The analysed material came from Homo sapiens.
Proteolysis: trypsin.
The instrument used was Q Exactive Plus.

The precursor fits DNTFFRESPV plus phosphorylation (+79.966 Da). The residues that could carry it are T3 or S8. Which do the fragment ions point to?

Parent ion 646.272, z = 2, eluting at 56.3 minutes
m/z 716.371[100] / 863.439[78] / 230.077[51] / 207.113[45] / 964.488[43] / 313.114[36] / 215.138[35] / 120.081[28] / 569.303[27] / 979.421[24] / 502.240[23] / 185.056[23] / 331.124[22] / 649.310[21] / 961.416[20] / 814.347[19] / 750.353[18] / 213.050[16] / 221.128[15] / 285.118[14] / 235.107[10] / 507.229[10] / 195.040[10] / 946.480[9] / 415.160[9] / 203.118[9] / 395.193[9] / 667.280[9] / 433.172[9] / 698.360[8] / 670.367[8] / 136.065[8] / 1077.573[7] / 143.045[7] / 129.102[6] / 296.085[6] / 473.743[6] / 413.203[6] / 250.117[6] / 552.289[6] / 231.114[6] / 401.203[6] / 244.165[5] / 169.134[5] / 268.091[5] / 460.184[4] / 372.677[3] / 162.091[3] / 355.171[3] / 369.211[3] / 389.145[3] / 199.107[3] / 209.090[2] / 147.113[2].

The modified residue is S8: DNTFFRES(ph)PV. It is S8, and not T3, that fits b3 at 331.124, y6 at 814.347 and y7 at 961.416.

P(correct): 0.99
Labelled peaks: y6-H3PO4 at 716.371; y7-H3PO4 at 863.439; b2 at 230.077; y8-H3PO4 at 964.488; b3-H2O at 313.114; y2 at 215.138; immonium F at 120.081; y5-H3PO4 at 569.303; b8-H3PO4 at 979.421; b3 at 331.124; y7 at 961.416; y6 at 814.347; b2-NH3 at 213.050; y5 at 667.280; y4-H3PO4 at 413.203; internal TFFR at 552.289; b4-H2O at 460.184